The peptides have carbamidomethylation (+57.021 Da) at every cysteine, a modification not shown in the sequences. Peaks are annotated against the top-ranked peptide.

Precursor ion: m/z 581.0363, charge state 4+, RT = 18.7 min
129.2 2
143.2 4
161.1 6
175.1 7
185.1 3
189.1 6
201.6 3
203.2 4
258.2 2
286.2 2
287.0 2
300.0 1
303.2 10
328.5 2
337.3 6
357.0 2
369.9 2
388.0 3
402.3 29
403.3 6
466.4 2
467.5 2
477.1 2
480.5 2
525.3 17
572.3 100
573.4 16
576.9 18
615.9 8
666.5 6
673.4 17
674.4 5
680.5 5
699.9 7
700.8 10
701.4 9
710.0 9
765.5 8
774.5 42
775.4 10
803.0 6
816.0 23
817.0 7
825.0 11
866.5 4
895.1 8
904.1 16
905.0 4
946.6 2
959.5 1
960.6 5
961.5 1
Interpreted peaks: 175.1 y1, 303.2 y2, 201.6 y3²⁺, 572.3 y5, 673.4 y6, 337.3 y6²⁺, 774.5 y7, 189.1 b2, 286.2 b3, 615.9 b11²⁺, 666.5 b12²⁺, 710.0 b13²⁺, 825.0 b15²⁺, 904.1 b17²⁺, 960.6 b18²⁺, 700.8 b13-H2O²⁺, 765.5 b14-H2O²⁺, 816.0 b15-H2O²⁺, 866.5 b16-H2O²⁺, 161.1 a2, 402.3 y3 or b7²⁺, 576.9 precursor-H2O⁴⁺, 573.4 y5 13C, 674.4 y6 13C, 775.4 y7 13C
Proposed sequence: TSPSHHRQPSDTSETTGLVQR
Estimated confidence: almost certain
Competing matches: nothing close
Modified residues: none
Chemical formula: C94H153N33O36
Error: +0.2 ppm
Explained intensity: 77%
Source protein: Rho guanine nucleotide exchange factor 11 (Arhgef11, Q68FM7)
Residues: 26-46
Species: Mus musculus
Measured neutral mass: 2320.116 Da

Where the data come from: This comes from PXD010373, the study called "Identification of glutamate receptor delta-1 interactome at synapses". The sample derives from Mus musculus. Sample conditions: strain: Swiss; material: brain synaptic membrane fraction; time: postnatal day 15; extract: immunoprecipitation, on-bead tryptic digest. Protease for the digest: trypsin. Instrument used: Orbitrap Fusion Lumos. Fragmentation used: HCD. Fragment m/z values are accurate only to about 0.5.